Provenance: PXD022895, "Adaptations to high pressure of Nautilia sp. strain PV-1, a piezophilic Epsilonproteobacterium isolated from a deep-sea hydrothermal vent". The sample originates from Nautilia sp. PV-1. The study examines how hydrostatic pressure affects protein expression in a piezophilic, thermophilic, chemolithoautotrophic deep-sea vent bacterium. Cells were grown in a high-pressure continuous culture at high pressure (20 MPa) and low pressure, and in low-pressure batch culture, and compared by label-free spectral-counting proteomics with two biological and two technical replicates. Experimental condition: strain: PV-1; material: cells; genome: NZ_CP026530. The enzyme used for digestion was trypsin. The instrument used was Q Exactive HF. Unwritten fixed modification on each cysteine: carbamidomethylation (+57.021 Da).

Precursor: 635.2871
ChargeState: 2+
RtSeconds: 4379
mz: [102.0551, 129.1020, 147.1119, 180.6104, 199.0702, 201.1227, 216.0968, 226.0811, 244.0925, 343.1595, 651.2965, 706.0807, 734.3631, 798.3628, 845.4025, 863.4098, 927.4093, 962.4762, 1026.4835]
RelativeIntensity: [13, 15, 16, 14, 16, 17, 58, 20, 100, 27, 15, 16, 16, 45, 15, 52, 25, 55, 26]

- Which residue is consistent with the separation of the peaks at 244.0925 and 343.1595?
  A gap of 99.0670 fits valine (V), residue mass 99.0684.

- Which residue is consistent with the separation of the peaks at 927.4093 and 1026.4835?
  Delta = 99.0742; match: valine (V) (residue mass 99.0684).

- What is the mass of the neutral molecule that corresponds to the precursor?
  With 1.00728 as the proton mass, (m/z − 1.00728) × 2 = 1268.560 Da.

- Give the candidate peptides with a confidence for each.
  NEVEFDEM(ox)LK
Reliability: almost certain
Alternatives: none in contention

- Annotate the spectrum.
  244.0925 [b2] | 216.0968 [a2] | 962.4762 [y8-64] | 863.4098 [y7-64] | 798.3628 [y6] | 343.1595 [b3] | 1026.4835 [y8] | 927.4093 [y7] | 226.0811 [b2-18] | 734.3631 [y6-64] | 147.1119 [y1] | 651.2965 [y5] | 129.1020 [y1-18] | 102.0551 [immonium E]

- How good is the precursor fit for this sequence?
  The deviation from the calculated m/z of 635.2870 is +0.1 ppm.

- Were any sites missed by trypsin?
  None present.